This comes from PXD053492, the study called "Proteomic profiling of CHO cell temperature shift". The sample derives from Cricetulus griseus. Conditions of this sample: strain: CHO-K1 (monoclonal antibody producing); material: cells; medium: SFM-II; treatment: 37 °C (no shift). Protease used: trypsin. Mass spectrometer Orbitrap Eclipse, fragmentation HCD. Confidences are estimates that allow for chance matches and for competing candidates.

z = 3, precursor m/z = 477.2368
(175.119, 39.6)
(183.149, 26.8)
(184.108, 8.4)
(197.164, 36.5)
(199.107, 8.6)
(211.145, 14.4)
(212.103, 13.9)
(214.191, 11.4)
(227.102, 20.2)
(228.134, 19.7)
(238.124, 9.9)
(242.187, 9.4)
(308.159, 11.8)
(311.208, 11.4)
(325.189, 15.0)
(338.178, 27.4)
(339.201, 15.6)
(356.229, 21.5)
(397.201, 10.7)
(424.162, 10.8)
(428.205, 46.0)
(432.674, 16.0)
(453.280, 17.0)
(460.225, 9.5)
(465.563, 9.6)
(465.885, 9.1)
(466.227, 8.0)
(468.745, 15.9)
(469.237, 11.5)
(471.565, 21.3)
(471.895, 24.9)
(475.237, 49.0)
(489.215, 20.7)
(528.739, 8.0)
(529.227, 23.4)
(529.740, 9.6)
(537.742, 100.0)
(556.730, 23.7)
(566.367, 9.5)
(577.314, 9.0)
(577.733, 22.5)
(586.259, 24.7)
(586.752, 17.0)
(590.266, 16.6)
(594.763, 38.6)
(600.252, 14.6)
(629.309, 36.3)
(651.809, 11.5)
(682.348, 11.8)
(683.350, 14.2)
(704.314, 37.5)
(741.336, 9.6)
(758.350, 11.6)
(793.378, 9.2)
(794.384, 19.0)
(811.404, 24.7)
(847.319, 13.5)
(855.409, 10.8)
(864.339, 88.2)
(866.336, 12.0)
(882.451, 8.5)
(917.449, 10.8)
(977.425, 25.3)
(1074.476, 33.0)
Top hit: KINPLC[+57.0215]NDHYR (0.99)
Formula: C61H96N20O18S
Theoretical neutral mass: 1428.6932 Da
Share of listed intensity explained: 61%
Bonds covered: 9 of 10
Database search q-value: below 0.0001
Species: Cricetulus griseus
Precursor neutral mass: 1428.689 Da
Order taken from the database: K1-I2
Fragment annotation: 175.119 -> y1; 183.149 -> internal-PL-CO; 184.108 -> internal-NP-CO; 211.145 -> internal-PL; 212.103 -> internal-NP; 214.191 -> a2; 228.134 -> internal-IN; 238.124 -> y3++; 242.187 -> b2; 325.189 -> internal-INP; 338.178 -> y2; 339.201 -> b3-NH3; 356.229 -> b3; 424.162 -> y6-NH3++; 432.674 -> y6++; 453.280 -> b4; 469.237 -> b8-H2O++; 471.565 -> prec-NH3+++; 471.895 -> prec-NH3+++ isotope; 475.237 -> y3; 489.215 -> y7++; 528.739 -> y8-H2O++; 529.227 -> y8-NH3++; 537.742 -> y8++; 566.367 -> b5; 590.266 -> y4; 594.763 -> y9++; 704.314 -> y5; 847.319 -> y6-NH3; 864.339 -> y6; 977.425 -> y7; 1074.476 -> y8